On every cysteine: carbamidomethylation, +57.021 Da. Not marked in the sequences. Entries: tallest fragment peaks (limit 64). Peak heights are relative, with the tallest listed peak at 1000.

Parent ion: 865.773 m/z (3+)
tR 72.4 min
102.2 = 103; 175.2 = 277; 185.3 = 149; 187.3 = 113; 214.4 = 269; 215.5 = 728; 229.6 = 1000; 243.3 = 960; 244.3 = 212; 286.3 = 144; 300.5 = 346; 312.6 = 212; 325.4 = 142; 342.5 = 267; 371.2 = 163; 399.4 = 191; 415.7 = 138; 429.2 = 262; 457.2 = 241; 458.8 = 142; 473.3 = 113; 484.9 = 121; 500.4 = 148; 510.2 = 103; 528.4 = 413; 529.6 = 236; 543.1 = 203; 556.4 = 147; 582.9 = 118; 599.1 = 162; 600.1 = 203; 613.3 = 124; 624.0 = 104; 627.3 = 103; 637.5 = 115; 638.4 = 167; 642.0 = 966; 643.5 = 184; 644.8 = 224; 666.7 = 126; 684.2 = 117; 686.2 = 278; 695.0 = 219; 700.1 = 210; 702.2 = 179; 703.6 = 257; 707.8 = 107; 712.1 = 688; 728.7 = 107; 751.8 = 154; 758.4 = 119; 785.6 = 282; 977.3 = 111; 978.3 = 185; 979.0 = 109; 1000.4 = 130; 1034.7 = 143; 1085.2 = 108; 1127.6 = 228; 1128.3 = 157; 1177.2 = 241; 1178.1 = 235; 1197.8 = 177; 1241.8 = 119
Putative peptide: LEVDAIVNAANSSLLGGGGVDGCIHR at M+1, probability 0.30; LEVDAIVN(deam)AANSSLLGGGGVDGCIHR, probability 0.20; LEVDAIVNAAN(deam)SSLLGGGGVDGCIHR, probability 0.15
Peak identities (best match):
175.2,y1
543.1,y11++
243.3,b2
342.5,b3
229.6,b4++
528.4,b5
977.3,b21++
215.5,a2
457.2,b4 or y8++
1197.8,y12 or b12

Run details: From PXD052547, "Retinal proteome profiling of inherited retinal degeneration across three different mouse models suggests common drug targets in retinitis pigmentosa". Sample source (organism): Mus musculus. Conditions of this sample: material: retina; genotype: RhoP23H/WT heterozygous; health: retinitis pigmentosa model (autosomal dominant). Protease for the digest: trypsin. Fragmentation by HCD; spectra measured on Orbitrap Fusion Lumos. Fragment m/z values are accurate only to about 0.5.